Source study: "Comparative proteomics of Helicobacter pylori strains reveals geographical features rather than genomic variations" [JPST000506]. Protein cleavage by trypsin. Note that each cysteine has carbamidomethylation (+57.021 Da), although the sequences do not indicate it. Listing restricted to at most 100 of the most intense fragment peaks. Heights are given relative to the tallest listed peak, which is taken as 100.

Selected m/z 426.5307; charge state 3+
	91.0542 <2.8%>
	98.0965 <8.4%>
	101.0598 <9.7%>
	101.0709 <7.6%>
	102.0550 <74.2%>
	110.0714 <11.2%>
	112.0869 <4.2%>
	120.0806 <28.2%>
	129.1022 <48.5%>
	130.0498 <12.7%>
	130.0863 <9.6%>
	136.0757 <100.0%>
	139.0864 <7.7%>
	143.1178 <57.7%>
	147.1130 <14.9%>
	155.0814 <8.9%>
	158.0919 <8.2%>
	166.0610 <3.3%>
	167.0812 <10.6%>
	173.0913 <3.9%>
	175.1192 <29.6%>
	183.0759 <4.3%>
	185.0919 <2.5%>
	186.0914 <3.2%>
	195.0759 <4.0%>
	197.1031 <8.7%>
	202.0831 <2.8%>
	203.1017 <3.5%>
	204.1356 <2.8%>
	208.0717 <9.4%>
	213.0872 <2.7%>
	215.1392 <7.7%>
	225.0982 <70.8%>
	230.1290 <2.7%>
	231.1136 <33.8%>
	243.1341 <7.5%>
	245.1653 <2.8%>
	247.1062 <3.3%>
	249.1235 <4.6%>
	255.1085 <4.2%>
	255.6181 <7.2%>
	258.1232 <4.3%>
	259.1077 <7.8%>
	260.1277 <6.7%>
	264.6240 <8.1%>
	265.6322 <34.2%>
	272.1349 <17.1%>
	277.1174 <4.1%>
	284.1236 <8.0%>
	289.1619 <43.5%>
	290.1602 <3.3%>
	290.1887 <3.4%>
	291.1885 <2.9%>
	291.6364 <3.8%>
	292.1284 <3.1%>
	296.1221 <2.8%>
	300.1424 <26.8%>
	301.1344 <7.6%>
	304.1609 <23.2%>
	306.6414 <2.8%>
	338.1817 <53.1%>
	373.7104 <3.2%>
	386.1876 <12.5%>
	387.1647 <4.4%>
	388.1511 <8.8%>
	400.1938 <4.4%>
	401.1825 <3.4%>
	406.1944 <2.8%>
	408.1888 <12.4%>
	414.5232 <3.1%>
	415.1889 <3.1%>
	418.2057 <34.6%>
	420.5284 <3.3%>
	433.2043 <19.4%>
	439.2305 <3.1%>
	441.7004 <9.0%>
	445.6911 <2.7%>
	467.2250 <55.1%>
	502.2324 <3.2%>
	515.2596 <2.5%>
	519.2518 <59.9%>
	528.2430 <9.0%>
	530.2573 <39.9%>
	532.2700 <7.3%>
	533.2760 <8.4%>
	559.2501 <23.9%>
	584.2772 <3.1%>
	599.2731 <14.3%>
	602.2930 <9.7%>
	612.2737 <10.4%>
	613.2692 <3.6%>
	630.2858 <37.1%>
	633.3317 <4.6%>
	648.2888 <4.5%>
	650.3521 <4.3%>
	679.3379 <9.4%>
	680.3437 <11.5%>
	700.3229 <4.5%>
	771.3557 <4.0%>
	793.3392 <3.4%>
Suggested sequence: SHIEYETENR (firm, 99%)
Modifications: none; Chemical formula: C53H80N16O21; Monoisotopic mass: 1276.5684 Da; Error: +1.5 ppm; Share of listed intensity explained: 49%; Bond coverage: 8 of 9; Source protein: Elongation factor Tu (tuf, P56003); Protein's organism: Helicobacter pylori; Precursor neutral mass: 1276.570 Da
Annotated peaks:
| m/z | ion |
|---|---|
| 175.1192 | y1 |
| 289.1619 | y2 |
| 418.2057 | y3 |
| 519.2518 | y4 |
| 260.1277 | y4^2+ |
| 648.2888 | y5 |
| 225.0982 | b2 |
| 338.1817 | b3 |
| 467.2250 | b4 |
| 630.2858 | b5 |
| 158.0919 | y1-NH3 |
| 272.1349 | y2-NH3 |
| 400.1938 | y3-H2O |
| 401.1825 | y3-NH3 |
| 793.3392 | y6-H2O |
| 612.2737 | b5-H2O |
| 306.6414 | b5-H2O^2+ |
| 197.1031 | a2 |
| 439.2305 | a4 |
| 602.2930 | a5 |
| 420.5284 | p-H2O^3+ |
| 215.1392 | int. IE-CO |
| 243.1341 | int. IE |
| 406.1944 | int. IEY |
| 102.0550 | imm E |
| 110.0714 | imm H |
| 112.0869 | imm R-NH3 |
| 136.0757 | imm Y |